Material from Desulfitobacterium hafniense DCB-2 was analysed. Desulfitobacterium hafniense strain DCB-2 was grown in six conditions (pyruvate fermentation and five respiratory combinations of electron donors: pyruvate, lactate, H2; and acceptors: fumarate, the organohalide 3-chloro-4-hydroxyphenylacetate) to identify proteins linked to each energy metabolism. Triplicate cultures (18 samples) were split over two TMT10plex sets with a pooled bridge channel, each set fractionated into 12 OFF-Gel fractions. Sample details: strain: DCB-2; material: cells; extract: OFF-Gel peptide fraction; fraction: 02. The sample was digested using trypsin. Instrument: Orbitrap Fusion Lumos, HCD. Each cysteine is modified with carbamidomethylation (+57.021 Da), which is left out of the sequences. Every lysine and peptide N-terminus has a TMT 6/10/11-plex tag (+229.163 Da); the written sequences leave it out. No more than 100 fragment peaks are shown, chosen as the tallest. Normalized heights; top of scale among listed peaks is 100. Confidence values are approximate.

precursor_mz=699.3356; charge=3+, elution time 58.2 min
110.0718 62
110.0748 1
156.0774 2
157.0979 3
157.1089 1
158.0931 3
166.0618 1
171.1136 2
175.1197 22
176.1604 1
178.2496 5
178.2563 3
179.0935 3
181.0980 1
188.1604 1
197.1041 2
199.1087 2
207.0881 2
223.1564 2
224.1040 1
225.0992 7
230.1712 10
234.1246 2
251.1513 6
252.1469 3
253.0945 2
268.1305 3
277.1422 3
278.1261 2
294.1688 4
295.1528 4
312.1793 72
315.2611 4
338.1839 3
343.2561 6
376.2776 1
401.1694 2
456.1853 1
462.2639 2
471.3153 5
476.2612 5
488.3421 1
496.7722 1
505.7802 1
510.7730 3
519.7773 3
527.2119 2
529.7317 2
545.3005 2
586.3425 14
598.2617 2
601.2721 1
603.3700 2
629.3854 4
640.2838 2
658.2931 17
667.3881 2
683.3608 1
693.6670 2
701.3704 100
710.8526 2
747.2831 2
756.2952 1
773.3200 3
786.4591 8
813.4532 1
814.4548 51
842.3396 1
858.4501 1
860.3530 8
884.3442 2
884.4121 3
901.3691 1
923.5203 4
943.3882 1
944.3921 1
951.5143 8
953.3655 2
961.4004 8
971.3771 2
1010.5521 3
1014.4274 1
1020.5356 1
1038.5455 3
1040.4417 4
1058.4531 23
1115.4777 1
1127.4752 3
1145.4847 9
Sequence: LQDDLHSPTSDGSSDHR (prob. 0.99)
Elemental formula: C82[13C]4H135N26[15N]O34 | Calculated mass: 2094.9769 Da | Cleavages seen: 14 of 16 | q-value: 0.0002 | Protein: GntR domain protein (Dhaf_3404, B8FPJ0) | Position in protein: 134-150 | Species: Desulfitobacterium hafniense | Neutral mass: 2094.985 Da
Matched peaks:
- imm. H, 110.0718
- y1-H2O, 157.1089
- y1-NH3, 158.0931
- int PT-CO, 171.1136
- y1, 175.1197
- int PT-H2O, 181.0980
- int HS-CO, 197.1041
- int PT, 199.1087
- int HS-H2O, 207.0881
- int LH-CO, 223.1564
- int HS, 225.0992
- cleaved tag, 230.1712
- int LH, 251.1513
- int DH, 253.0945
- y2-H2O, 294.1688
- y2-NH3, 295.1528
- y2, 312.1793
- a1, 315.2611
- int LHS, 338.1839
- b1, 343.2561
- int PTSD, 401.1694
- b2, 471.3153
- b6²⁺, 476.2612
- b7-H2O²⁺, 510.7730
- b7²⁺, 519.7773
- y10²⁺, 529.7317
- b3, 586.3425
- y5, 601.2721
- y6-H2O, 640.2838
- y6, 658.2931
- b4-H2O, 683.3608
- p-NH3³⁺, 693.6670
- b4, 701.3704
- b11-H2O²⁺, 710.8526
- y7-NH3, 756.2952
- y7, 773.3200
- a5, 786.4591
- b5, 814.4548
- y8-H2O, 842.3396
- y8, 860.3530
- a6, 923.5203
- y9-H2O, 943.3882
- y9-H2O+i, 944.3921
- b6, 951.5143
- y9, 961.4004
- a7, 1010.5521
- b7-H2O, 1020.5356
- b7, 1038.5455
- y10-H2O, 1040.4417
- y10, 1058.4531
- y11-H2O, 1127.4752
- y11, 1145.4847